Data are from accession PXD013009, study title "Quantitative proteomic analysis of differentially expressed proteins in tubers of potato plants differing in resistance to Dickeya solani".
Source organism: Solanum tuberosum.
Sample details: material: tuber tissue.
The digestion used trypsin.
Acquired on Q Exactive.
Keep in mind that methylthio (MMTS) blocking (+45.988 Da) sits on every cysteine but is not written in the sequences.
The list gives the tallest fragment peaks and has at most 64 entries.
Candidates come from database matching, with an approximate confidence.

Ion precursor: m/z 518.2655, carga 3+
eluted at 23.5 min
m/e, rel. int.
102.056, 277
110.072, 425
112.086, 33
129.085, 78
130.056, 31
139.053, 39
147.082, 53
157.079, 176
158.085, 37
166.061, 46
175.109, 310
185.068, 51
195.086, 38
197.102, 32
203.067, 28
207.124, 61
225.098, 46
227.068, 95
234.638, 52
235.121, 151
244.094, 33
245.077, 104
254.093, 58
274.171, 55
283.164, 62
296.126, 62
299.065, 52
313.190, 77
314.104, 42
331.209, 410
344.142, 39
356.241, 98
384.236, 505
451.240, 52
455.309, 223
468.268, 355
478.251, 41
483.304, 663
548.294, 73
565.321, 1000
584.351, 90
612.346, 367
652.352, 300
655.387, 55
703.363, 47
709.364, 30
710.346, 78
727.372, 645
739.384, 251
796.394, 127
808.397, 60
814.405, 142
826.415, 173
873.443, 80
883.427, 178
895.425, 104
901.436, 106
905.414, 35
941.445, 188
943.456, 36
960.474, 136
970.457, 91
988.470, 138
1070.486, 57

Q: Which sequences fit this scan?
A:
1) RGVAVEDSSSPHGVR [near certain, 99%]

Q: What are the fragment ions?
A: 565.32 -> y_5 | 483.30 -> b_5 | 727.37 -> b_7 | 384.24 -> b_4 | 110.07 -> imm. H | 331.21 -> y_3 | 612.35 -> b_6 | 468.27 -> y_4 | 652.35 -> y_6 | 102.06 -> imm. E | 739.38 -> y_7 | 455.31 -> a_5 | 941.45 -> y_9 | 883.43 -> b_9-H2O | 826.42 -> y_8 | 235.12 -> internal PH | 814.41 -> b_8 | 988.47 -> b_10 | 960.47 -> a_10 | 796.39 -> b_8-H2O | 901.44 -> b_9 | 245.08 -> internal ED | 356.24 -> a_4 | 227.07 -> internal ED-H2O | 970.46 -> b_10-H2O | 584.35 -> a_6 | 873.44 -> a_9 | 129.09 -> y_2-NH3++ | 710.35 -> b_7-NH3 | 548.29 -> y_5-NH3 | 283.16 -> y_5++ | 207.12 -> internal PH-CO | 1070.49 -> y_10 | 234.64 -> y_4++ | 451.24 -> y_4-NH3 | 195.09 -> internal HG | 112.09 -> imm. R-NH3 | 197.10 -> b_2-NH3 | 709.36 -> b_7-H2O | 203.07 -> internal DS

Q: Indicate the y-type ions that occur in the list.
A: y3, y4, y5, y6, y7, y8, y9 and y10.